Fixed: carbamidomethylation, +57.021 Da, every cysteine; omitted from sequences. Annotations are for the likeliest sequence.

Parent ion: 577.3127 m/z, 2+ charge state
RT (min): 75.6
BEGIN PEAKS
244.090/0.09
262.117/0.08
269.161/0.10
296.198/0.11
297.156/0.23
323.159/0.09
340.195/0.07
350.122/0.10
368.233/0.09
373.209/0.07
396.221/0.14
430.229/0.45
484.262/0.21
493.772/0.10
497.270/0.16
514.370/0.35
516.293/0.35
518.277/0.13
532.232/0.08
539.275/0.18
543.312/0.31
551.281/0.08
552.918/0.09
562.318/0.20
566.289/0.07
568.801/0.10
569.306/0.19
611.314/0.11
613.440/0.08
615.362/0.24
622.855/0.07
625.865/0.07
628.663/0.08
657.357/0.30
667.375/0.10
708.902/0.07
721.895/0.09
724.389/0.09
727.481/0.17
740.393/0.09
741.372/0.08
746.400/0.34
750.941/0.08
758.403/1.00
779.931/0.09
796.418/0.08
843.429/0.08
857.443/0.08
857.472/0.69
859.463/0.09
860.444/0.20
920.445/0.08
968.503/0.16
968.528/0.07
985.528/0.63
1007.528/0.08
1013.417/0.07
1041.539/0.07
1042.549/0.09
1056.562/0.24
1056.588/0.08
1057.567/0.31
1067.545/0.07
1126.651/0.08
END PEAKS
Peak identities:
y3 +PEK: 373.209
y4 +G: 430.229
y5 +L: 543.312
y6 +N: 657.357
y7 +T: 758.403
y8 +V: 857.472
y9 +Q: 985.528
y10 +A: 1056.562
b3 +PAQ: 297.156
b4 +V: 396.221
b5 +T: 497.270
b6 +N: 611.314
b7 +L: 724.389
y7-H2O: 740.393
y7-NH3: 741.372
y9-NH3: 968.503
y9-H2O²⁺: 484.262
a3: 269.161
p-NH3²⁺: 568.801
y10+i: 1057.567
Leading candidate: PAQVTNLGPEK (secure)
Modified residues: none | Calculated monoisotopic mass: 1152.6139 Da | Bond coverage: 8 of 10 | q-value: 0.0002 | Precursor neutral mass: 1152.611 Da | Cleavage: one end was not made by the enzyme

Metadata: Sample: Adineta vaga. Sample conditions: material: whole animal soluble protein extract. For digestion, trypsin was used. Measured on timsTOF Pro.